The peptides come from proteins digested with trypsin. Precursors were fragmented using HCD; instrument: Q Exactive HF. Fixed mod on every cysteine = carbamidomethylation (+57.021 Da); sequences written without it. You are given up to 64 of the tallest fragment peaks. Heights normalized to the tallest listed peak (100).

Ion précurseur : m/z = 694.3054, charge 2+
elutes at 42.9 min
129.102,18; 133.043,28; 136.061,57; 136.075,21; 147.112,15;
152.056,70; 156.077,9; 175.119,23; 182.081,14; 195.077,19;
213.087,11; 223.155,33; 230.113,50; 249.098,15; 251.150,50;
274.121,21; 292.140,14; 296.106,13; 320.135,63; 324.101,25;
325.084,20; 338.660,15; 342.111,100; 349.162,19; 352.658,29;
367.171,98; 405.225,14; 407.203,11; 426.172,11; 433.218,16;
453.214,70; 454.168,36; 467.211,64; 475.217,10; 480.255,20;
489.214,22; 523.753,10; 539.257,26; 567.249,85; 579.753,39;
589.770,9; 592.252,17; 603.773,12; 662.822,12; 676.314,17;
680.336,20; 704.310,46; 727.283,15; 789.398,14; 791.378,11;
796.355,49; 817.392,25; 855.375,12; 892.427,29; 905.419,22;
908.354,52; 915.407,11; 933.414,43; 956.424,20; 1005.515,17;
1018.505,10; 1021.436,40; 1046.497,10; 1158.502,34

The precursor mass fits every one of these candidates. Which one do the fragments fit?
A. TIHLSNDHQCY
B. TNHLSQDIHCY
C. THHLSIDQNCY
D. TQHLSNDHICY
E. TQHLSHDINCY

Final answer: D, TQHLSNDHICY. Matching the b and y ions to the spectrum gives 5 for A, 7 for B, 5 for C, 16 for D and 12 for E.

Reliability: firm, 99%
Annotated peaks: 133.043: C(cam) immonium, 136.075: Y immonium, 182.081: y(1), 213.087: b(2)-NH3, 230.113: b(2), 324.101: y(2)-H2O, 342.111: y(2), 349.162: b(3)-H2O, 367.171: b(3), 454.168: int. SNDH, 467.211: b(8)++, 480.255: b(4), 523.753: b(9)++, 579.753: y(9)++, 592.252: y(4), 603.773: b(10)++, 796.355: b(7), 905.419: a(8), 908.354: y(7), 915.407: b(8)-H2O, 933.414: b(8), 1018.505: a(9), 1021.436: y(8), 1046.497: b(9), 1158.502: y(9)